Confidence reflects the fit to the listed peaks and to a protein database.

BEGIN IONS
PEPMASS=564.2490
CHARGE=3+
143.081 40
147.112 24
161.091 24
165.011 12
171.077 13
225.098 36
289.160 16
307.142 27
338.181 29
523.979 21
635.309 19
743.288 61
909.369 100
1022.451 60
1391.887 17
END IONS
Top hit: HSLPEAANQC(+57.02)EFC(+57.02)K (90%)
Modified residues: carbamidomethylation on C10 and carbamidomethylation on C13; Mass error: +0.7 ppm; Intensity explained: 39%; Cleavages seen: 6 of 13; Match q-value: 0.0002; From protein: DNA repair protein brc-2 (brc-2, G5EG86); Organism: Caenorhabditis elegans; Neutral mass: 1689.725 Da; Order not fixed by the main ion series: H1-S2, P4-A6, A7-Q9, C10-F12
Ion assignments: 743.288 -> y5, 225.098 -> b2, 338.181 -> b3, 307.142 -> y2, 147.112 -> y1, 635.309 -> b6

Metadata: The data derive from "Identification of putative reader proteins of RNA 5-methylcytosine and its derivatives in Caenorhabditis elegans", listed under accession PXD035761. Taxon: Caenorhabditis elegans. Proteins were subjected to digestion with trypsin. The instrument in this experiment was Q Exactive. Processing: isotope clusters collapsed and converted to charge 1; other peaks left as measured.